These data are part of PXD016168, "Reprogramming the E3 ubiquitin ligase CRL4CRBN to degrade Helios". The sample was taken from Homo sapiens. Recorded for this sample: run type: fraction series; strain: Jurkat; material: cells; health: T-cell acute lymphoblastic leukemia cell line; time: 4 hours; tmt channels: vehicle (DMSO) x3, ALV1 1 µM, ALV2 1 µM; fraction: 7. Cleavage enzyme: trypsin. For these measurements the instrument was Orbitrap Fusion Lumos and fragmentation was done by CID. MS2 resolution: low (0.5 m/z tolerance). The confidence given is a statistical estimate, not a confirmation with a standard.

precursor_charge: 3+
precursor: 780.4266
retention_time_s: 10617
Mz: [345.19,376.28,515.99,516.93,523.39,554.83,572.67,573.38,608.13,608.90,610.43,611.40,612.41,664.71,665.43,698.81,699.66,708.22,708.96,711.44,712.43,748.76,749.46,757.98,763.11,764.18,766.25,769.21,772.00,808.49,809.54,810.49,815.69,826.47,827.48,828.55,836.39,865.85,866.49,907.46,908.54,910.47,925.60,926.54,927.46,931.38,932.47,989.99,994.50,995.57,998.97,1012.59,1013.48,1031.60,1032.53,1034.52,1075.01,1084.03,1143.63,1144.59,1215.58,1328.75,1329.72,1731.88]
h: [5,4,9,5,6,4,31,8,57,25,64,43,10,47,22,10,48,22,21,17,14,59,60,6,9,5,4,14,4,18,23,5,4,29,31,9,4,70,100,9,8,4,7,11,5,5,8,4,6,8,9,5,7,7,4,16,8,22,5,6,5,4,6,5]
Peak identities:
345.19  y3 +AVR
610.43  y6 +PPA
711.44  y7 +T
826.47  y8 +D
925.60  y9 +V
931.38  b7
515.99  b8(2+) +V
1143.63  b9 +I
572.67  b9(2+)
608.13  b10(2+) +A
664.71  b11(2+) +L
708.22  b12(2+) +S
865.85  b15(2+) +VDT
808.49  y8-H2O
809.54  y8-NH3
907.46  y9-H2O
994.50  y10-H2O
995.57  y10-NH3
698.81  b12-H2O(2+)
748.76  b13-H2O(2+)
810.49  y8-NH3+i
Candidates, best first:
  (+229.16)-TEDGEGIVIALSVDTPPAAVR (0.90)
PTMs: a TMT 6/10/11-plex tag on the N-terminus | Formula: C99[13C]4H172N25[15N]O35 | Precursor mass error: -0.1 ppm | From protein: Forkhead box protein K2 (FOXK2, Q01167) | Protein positions: 634-654 | Organism: Homo sapiens | Measured neutral mass: 2338.258 Da | Residues whose order the peaks leave open: T1-I7, P16-A18, A19-R21